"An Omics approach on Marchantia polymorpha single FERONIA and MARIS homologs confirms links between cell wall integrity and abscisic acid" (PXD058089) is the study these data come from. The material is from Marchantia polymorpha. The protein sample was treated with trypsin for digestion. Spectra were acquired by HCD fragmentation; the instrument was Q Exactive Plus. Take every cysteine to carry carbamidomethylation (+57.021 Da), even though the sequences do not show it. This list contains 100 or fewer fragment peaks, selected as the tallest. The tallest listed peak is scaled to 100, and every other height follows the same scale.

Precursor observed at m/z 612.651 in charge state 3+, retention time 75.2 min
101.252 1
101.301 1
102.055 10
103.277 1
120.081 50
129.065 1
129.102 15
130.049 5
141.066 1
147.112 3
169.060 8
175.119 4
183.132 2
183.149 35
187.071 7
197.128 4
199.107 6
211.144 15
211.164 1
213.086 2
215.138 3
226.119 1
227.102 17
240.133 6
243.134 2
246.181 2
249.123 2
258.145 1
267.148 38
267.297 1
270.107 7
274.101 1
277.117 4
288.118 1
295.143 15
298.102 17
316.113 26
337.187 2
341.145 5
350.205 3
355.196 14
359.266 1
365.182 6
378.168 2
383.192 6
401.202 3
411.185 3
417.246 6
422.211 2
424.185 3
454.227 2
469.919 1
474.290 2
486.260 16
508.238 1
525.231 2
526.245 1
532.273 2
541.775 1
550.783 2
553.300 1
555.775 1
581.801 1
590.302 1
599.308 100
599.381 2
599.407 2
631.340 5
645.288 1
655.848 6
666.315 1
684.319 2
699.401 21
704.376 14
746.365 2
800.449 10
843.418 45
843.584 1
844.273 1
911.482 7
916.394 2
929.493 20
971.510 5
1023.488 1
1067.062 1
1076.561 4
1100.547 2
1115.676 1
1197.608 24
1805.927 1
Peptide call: EGEIPIPEKPDVDLER
Reliability: 99%
Competing matches: none in contention
Mods: none | Molecular formula: C80H130N20O29 | Share of listed intensity explained: 60% | Backbone bonds with an ion: 13 of 15 | Stretches of unproven order: E1-G2, L14-E15
Ion assignments:
102.055: a1
169.060: b2-H2O
175.119: y1
183.149: int(IP-CO)
187.071: b2
199.107: int(PE-CO)
211.144: int(IP)
213.086: int(PD)
215.138: int(EI-CO)
227.102: int(PE)
240.133: int(EK-H2O)
243.134: int(EI)
258.145: int(EK)
288.118: a3
298.102: b3-H2O
316.113: b3
337.187: int(PEK-H2O)
355.196: int(PEK)
411.185: b4-H2O
417.246: y3
422.211: y7 2+
486.260: y8 2+
508.238: b5-H2O
526.245: b5
532.273: y4
541.775: y9-H2O 2+
550.783: y9 2+
590.302: y10-H2O 2+
599.308: y10 2+
631.340: y5
655.848: y11 2+
704.376: y12 2+
746.365: y6
843.418: y7
971.510: y8
1100.547: y9
1197.608: y10
Probable second peptide in the scan: FFETPQDIVK (2+), giving y1 147.112, y2 246.181, b2 295.143, y3 359.266, b3 424.185, y4 474.290, b4 525.231, y6 699.401, y7 800.449, y8 929.493, y9 1076.561